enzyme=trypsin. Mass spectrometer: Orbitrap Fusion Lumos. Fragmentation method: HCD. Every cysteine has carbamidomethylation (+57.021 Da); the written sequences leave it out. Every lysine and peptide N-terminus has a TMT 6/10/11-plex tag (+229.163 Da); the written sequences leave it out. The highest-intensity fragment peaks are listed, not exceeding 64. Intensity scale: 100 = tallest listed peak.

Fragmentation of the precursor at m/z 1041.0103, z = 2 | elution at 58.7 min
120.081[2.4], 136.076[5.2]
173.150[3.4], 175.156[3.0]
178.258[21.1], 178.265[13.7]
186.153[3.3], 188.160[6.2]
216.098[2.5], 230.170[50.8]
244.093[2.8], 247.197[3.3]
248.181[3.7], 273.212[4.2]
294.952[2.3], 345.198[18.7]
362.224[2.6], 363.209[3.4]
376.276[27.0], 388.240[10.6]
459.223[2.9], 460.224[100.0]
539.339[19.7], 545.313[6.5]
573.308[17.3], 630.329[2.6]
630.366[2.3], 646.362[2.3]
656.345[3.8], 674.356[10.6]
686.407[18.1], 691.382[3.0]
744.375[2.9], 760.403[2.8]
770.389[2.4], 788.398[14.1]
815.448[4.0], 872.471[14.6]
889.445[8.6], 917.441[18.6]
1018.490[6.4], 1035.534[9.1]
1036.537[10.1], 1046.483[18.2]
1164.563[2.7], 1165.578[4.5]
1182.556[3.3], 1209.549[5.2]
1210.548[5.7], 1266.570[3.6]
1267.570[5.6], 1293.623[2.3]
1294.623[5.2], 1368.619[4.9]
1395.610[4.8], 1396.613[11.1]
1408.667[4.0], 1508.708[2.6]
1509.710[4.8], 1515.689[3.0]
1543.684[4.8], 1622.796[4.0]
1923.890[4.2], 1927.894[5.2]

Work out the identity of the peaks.
376.276 -> y1, 539.339 -> y2, 686.407 -> y3, 815.448 -> y4, 872.471 -> y5, 1035.534 -> y6, 1293.623 -> y8, 1508.708 -> y10, 345.198 -> b1, 460.224 -> b2, 573.308 -> b3, 674.356 -> b4, 788.398 -> b5, 917.441 -> b6, 1046.483 -> b7, 1209.549 -> b8, 1266.570 -> b9, 1395.610 -> b10, 656.345 -> b4-H2O, 770.389 -> b5-H2O, 545.313 -> a3, 646.362 -> a4, 760.403 -> a5, 889.445 -> a6, 1018.490 -> a7, 216.098 -> int. TN, 244.093 -> int. NE, 120.081 -> imm(F), 136.076 -> imm(Y), 230.170 -> whole tag, 1036.537 -> y6 13C, 1210.548 -> b8 13C, 1267.570 -> b9 13C

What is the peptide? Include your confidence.
DDITNEEYGEFYK 0.99